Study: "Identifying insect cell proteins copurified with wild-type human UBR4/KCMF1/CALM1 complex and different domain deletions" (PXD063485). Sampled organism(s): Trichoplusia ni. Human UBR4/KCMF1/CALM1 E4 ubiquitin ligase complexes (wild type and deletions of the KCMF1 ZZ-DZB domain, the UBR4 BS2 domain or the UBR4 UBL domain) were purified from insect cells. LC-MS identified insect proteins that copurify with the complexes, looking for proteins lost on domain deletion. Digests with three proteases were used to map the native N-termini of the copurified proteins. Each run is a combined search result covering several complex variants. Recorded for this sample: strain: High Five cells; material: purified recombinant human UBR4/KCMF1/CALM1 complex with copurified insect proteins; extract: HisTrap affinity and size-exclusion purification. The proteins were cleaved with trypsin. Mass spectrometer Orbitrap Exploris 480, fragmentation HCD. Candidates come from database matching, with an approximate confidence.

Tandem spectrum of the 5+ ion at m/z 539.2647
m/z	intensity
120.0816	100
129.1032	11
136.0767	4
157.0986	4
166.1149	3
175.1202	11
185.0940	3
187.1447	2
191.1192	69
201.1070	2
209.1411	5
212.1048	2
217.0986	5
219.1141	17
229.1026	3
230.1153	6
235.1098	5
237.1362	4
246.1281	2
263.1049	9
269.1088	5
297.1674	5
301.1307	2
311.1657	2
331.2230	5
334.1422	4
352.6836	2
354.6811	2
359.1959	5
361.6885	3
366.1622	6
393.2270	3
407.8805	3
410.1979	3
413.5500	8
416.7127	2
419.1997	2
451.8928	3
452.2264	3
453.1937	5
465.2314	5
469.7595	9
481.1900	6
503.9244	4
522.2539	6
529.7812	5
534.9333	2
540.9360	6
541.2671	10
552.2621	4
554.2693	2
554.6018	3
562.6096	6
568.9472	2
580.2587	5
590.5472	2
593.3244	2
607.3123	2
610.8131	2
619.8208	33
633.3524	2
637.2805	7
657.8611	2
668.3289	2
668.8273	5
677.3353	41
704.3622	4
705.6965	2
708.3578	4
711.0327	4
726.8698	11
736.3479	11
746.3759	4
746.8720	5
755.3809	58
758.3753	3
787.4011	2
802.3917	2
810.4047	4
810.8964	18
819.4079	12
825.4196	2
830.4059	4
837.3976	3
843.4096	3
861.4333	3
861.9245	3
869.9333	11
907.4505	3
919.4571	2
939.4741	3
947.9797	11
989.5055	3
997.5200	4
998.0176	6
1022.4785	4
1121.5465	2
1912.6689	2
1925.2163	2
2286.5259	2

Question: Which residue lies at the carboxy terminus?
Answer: Arginine (R).

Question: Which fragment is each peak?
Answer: 175.12 y1; 331.22 y2; 166.11 y2^2+; 469.76 y7^2+; 359.20 y8^3+; 619.82 y9^2+; 413.55 y9^3+; 677.34 y10^2+; 451.89 y10^3+; 726.87 y11^2+; 755.38 y12^2+; 503.92 y12^3+; 819.41 y13^2+; 869.93 y14^2+; 947.98 y16^2+; 997.52 y17^2+; 711.03 y18^3+; 219.11 b2; 334.14 b3; 529.78 y8-NH3^2+; 610.81 y9-H2O^2+; 668.33 y10-H2O^2+; 668.83 y10-NH3^2+; 746.38 y12-H2O^2+; 746.87 y12-NH3^2+; 810.40 y13-H2O^2+; 810.90 y13-NH3^2+; 939.47 y16-NH3^2+; 191.12 a2; 129.10 int VG-CO; 157.10 int VG; 201.11 int PM-CO; 209.14 int HV-CO; 212.10 int TQ-H2O; 229.10 int PM; 230.12 int TQ; 235.11 int FD-CO; 237.14 int HV; 263.10 int FD; 269.11 int MH; 301.13 int YH; 366.16 int PMH; 393.23 int HVGV; 465.23 int PMHV; 481.19 int DPMH; 522.25 int PMHVG; 120.08 F immonium; 136.08 Y immonium; 452.23 y10^3+ M+1; 998.02 y17^2+ M+1

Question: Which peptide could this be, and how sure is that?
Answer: AFDPMHVGVTQGVDYHTLTYERR
Probability correct: 99%